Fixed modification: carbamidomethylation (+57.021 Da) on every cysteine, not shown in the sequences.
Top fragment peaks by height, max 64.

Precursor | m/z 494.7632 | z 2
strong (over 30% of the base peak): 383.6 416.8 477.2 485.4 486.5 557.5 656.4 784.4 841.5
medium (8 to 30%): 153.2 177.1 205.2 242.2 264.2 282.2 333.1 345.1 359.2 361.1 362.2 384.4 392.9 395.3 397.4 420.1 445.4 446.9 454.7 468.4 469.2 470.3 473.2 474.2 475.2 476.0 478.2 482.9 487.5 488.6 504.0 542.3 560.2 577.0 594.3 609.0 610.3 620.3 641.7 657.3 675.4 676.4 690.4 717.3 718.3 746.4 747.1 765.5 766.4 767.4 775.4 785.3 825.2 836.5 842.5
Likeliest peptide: FGQNFLEK[Label:13C(6)] [0.99]
Modifications: a heavy SILAC label on K8
Molecular formula: C40[13C]6H67N11O13
Monoisotopic mass: 987.5121 Da
Precursor error: -0.3 ppm
Share of listed intensity explained: 39%
Bond coverage: 7 of 7
Species: Mus musculus
Measured neutral mass: 987.512 Da
Annotation:
- parent-H2O++, 485.4
- y5, 656.4
- y6, 784.4
- y7, 841.5
- y3, 395.3
- b2, 205.2
- y2, 282.2
- y5 13C, 657.3
- y6++, 392.9
- y4, 542.3
- y6 13C, 785.3
- b5, 594.3
- y2-H2O, 264.2
- y7 13C, 842.5
- b7, 836.5
- b3, 333.1
- y1, 153.2
- a2, 177.1
- b6-NH3, 690.4

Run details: Sample origin: Mus musculus. Sample details: treatment: pulsed SILAC heavy lysine diet. Proteolysis was carried out with trypsin. Ions fragmented via CID. Fragment tolerance: 0.5 m/z.